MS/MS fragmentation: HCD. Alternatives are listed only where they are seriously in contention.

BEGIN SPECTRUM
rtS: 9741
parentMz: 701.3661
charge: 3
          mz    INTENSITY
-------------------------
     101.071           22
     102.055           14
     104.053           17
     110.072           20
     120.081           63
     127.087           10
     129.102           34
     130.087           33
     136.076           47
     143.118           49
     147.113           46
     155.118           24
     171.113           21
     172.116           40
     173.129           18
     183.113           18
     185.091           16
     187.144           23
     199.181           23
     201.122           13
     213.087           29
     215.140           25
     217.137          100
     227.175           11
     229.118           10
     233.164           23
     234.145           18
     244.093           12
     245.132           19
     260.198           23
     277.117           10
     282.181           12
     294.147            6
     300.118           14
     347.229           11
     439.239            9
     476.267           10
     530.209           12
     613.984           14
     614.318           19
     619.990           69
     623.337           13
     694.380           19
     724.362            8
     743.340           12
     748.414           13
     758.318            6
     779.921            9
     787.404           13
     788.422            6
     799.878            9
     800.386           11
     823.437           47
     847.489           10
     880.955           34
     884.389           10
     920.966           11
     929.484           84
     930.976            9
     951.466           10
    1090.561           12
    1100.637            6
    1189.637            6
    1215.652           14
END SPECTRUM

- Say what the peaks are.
  101.07: imm(Q), 102.06: imm(E), 104.05: imm(M), 129.10: y1-H2O, 130.09: y1-NH3, 147.11: y1, 187.14: y3 2+, 217.14: a2, 245.13: b2, 260.20: y2, 300.12: PDS internal, 530.21: PDSTE internal, 619.99: y16 3+, 779.92: y13 2+, 823.44: y14 2+, 880.96: y15 2+, 920.97: y16-NH3 2+, 929.48: y16 2+, 1100.64: y9, 1215.65: y10

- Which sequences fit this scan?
  MLPDSTEIDQDTINRIIK
Probability correct: 99%